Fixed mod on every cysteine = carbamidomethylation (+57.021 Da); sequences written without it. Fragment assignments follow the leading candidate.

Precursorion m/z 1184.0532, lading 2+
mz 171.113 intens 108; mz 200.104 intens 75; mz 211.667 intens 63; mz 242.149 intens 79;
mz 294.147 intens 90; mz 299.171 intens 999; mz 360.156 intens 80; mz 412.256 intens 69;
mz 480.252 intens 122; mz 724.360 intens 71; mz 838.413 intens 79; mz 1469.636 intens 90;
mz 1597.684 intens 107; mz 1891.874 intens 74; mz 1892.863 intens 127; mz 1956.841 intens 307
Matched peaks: 294.147 y2 +M[Oxidation]K, 480.252 y4 +SV, 171.113 b2 +VA, 299.171 b3 +Q, 412.256 b4 +L, 200.104 internal-AQ, 242.149 internal-QL, 360.156 internal-PDF
Leading candidate: VAQLPDFGAGAM[Oxidation]SGPDGGSGVSVM[Oxidation]K
Reliability: 0.60
Precursor neutral mass: 2366.092 Da

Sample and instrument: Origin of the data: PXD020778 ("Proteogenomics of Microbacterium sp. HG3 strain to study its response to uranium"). Material from Microbacterium sp. was analysed. Sample details: strain: HG3. Protease used: trypsin. Instrument = Q Exactive HF.